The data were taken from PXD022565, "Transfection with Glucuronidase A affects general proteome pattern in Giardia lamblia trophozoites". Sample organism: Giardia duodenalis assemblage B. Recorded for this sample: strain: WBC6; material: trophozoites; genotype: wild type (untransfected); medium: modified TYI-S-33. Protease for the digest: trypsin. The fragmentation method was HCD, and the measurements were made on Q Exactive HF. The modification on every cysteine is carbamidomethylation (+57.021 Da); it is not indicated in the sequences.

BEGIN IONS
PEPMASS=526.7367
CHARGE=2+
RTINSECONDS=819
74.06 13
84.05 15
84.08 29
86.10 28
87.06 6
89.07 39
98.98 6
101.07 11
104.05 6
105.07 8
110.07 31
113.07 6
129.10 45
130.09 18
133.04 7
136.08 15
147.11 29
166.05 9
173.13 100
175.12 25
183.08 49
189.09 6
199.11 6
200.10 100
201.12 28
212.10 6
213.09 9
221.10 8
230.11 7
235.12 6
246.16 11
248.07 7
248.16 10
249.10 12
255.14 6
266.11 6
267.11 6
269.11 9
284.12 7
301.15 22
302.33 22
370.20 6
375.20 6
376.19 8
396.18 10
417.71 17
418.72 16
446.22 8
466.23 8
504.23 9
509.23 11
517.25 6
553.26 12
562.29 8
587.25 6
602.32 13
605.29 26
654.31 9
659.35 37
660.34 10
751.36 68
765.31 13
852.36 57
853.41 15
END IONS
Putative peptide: SLSCTEEAR
Confidence in the match: 99%
Error: -1.5 ppm | Cleavages seen: 7 of 8 | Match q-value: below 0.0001 | Precursor neutral mass: 1051.459 Da
Peak assignments: y1 at 175.12; y2 at 246.16; y3 at 375.20; y4 at 504.23; y5 at 605.29; y6 at 765.31; y7 at 852.36; b2 at 201.12; a2 at 173.13; immonium T at 74.06; immonium E-18 at 84.05; immonium L/I at 86.10; immonium C(cam) at 133.04